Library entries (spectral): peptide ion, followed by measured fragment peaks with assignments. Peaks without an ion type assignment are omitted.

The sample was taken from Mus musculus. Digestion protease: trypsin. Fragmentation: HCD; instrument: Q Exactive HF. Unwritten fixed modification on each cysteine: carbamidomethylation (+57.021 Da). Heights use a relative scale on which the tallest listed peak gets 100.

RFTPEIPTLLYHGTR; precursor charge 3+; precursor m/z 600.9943
<pre>
* 631.317/100 <b5>
* 120.081/68 <immonium F>
* 744.401/44 <b6>
* 633.309/43 <y5>
* 1057.577/35 <y9>
* 746.393/35 <y6>
* 136.075/28 <immonium Y>
* 175.118/27 <y1>
* 470.247/27 <y4>
* 960.523/20 <y8>
* 859.476/20 <y7>
* 333.187/18 <y3>
* 603.324/16 <a5>
* 181.097/15 <TP-H2O internal>
* 171.112/15 <TP-CO internal>
* 942.498/15 <b8>
* 405.224/14 <b3>
* 716.407/14 <a6>
* 924.499/12 <b8-H2O>
* 199.107/12 <TP internal>
* 235.627/12 <y4^2>
* 183.148/8 <IP-CO internal>
* 211.143/7 <IP internal>
* 1055.587/7 <b9>
* 317.155/6 <y5^2>
* 227.101/6 <PE internal>
* 316.162/5 <b5^2>
</pre>
Confidence in the match: firm, 99%

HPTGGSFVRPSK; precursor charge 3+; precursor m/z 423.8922
<pre>
* 235.118/100 <b2>
* 129.102/74 <y1-H2O>
* 120.081/60 <immonium F>
* 934.509/34 <y9>
* 171.112/31 <PT-CO internal>
* 586.363/27 <y5>
* 1035.546/24 <y10>
* 130.086/23 <y1-NH3>
* 147.112/20 <y1>
* 199.107/19 <PT internal>
* 487.298/16 <y4>
* 331.196/11 <y3>
* 877.484/10 <y8>
* 820.463/9 <y7>
* 159.077/9 <TG internal>
* 568.352/5 <y5-H2O>
* 234.145/5 <y2>
* 518.284/5 <y10^2>
* 432.192/5 <b5-H2O>
* 256.176/4 <VR internal>
* 917.470/4 <y9-NH3>
* 715.409/4 <y6-H2O>
* 537.237/4 <b6>
* 566.804/4 <y11^2>
</pre>
Confidence in the match: firm, 99%

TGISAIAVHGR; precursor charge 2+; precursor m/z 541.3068
<pre>
* 810.457/100 <y8>
* 539.303/73 <y5>
* 652.389/54 <y6>
* 175.119/49 <y1>
* 723.423/43 <y7>
* 244.165/25 <a3>
* 468.270/24 <y4>
* 159.076/22 <b2>
* 369.195/22 <y3>
* 272.160/17 <b3>
* 232.140/16 <y2>
* 131.082/12 <a2>
</pre>
Confidence in the match: firm, 99%

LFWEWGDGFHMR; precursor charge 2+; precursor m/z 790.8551
<pre>
* 159.091/100 <immonium W>
* 120.081/68 <immonium F>
* 1005.433/54 <y8>
* 647.306/45 <y5>
* 819.354/42 <y7>
* 233.164/42 <a2>
* 1134.472/31 <y9>
* 175.119/29 <y1>
* 1320.550/23 <y10>
* 261.159/18 <b2>
* 316.127/16 <WE internal>
* 306.159/16 <y2>
* 334.153/9 <FW internal>
* 762.335/8 <y6>
* 447.240/8 <b3>
* 288.134/8 <WE-CO internal>
* 443.217/7 <y3>
* 1116.461/7 <y9-H2O>
* 463.196/5 <FWE internal>
* 576.277/5 <b4>
</pre>
Confidence in the match: firm, 99%